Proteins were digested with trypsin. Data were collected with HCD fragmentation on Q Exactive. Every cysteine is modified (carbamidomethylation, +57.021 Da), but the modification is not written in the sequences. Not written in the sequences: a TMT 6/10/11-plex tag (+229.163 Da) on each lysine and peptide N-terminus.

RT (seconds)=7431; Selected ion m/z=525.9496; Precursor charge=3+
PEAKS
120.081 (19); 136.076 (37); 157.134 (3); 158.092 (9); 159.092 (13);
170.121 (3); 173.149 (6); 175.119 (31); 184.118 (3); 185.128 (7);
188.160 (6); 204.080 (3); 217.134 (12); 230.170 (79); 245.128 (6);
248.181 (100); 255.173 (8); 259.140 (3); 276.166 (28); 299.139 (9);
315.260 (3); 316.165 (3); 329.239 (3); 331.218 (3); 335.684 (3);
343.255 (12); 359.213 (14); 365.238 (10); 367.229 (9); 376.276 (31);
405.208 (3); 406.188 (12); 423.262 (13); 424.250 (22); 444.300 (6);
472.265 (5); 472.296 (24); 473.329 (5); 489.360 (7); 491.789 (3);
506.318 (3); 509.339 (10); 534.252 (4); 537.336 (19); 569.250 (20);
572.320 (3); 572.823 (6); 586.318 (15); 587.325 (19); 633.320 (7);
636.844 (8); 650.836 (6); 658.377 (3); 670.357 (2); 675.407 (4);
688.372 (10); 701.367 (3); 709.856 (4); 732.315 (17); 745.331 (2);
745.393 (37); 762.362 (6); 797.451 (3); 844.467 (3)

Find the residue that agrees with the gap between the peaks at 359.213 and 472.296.
Peak-to-peak difference 113.083; matches leucine or isoleucine (L/I), residue mass 113.084.

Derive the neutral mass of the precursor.
1574.827 Da, which is the difference m/z − 1.00728 multiplied by 3.

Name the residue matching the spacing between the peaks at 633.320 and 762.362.
The observed gap, 129.042, agrees with the residue mass of glutamate (E), 129.043.

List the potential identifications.
- ELWREVEETR (99%)

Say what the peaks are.
158.092  y1-NH3
159.092  W immonium
175.119  y1
230.170  tag ion
259.140  y2-NH3
276.166  y2
331.218  a1
359.213  b1
405.208  y3
444.300  a2
472.265  b5++
472.296  b2
534.252  y4
586.318  b7++
633.320  y5
650.836  b8++
658.377  b3
701.367  b9++
745.331  y6-NH3
762.362  y6
797.451  b4-NH3

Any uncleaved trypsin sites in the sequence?
Count: 1. Location: after R4.

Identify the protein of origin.
Myosin-14 (MYH14, Q7Z406), residues 1673 to 1682.